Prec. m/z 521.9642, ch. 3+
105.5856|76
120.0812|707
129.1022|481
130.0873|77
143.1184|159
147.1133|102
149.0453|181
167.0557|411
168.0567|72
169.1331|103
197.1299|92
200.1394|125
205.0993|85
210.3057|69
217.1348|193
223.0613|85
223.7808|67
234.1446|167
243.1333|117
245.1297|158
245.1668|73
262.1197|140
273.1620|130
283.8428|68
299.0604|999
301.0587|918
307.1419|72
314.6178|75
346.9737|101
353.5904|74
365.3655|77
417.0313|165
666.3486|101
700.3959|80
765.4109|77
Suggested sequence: VPFLDKVVFDVASK, good
Modified residues: none | Chemical formula: C75H118N16O20 | Calculated mass: 1562.8708 Da | Bond coverage: 6 of 13 | Protein match: Asparagine synthetase [glutamine-hydrolyzing] 1 (asnB, P54420) | Species: Bacillus subtilis | Neutral mass: 1562.871 Da | Residues the ladder does not order: V1-P2, F3-K6, F9-A12
Peak identities:
- 120.0812: imm(F)
- 129.1022: y1-H2O
- 130.0873: y1-NH3
- 147.1133: y1
- 169.1331: a2
- 197.1299: b2
- 234.1446: y2
- 666.3486: y6
- 700.3959: b6
- 765.4109: y7

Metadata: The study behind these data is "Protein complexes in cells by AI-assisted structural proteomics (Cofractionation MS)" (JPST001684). The sample was obtained from Bacillus subtilis subsp. subtilis str. 168. Sample conditions: strain: 168. Digestion protease: trypsin. Note that the instrument was Q Exactive.